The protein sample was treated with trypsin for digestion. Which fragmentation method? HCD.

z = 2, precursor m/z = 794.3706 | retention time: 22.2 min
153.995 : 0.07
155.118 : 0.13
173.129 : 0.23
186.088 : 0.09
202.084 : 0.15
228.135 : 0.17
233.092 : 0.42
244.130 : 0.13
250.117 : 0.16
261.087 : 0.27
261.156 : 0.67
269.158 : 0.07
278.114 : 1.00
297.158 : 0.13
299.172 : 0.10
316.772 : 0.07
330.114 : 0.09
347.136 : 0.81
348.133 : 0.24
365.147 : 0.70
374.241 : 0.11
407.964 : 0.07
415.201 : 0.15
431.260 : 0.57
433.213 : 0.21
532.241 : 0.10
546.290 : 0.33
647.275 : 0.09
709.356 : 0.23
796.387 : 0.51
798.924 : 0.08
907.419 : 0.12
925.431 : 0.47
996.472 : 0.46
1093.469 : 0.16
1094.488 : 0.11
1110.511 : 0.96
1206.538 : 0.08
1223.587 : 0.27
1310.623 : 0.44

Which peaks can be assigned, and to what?
y(2) +NK 261.156; y(3) +I 374.241; y(4) +G 431.260; y(5) +D 546.290; y(6) +Y 709.356; y(7) +S 796.387; y(8) +E 925.431; y(9) +A 996.472; y(10) +N 1110.511; y(11) +I 1223.587; y(12) +S 1310.623; b(2) +YN 278.114; b(3) +S 365.147; y(2)-NH3 244.130; y(8)-H2O 907.419; b(2)-NH3 261.087; b(3)-H2O 347.136; a(2) 250.117; int NA 186.088; int NS 202.084; int IN 228.135; int INA 299.172

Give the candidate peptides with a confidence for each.
YNSINAESYDGINK
Confidence: 99%
Alternatives: none close

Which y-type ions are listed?
y2, y3, y4, y5, y6, y7, y8, y9, y10, y11 and y12.

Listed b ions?
b2 and b3.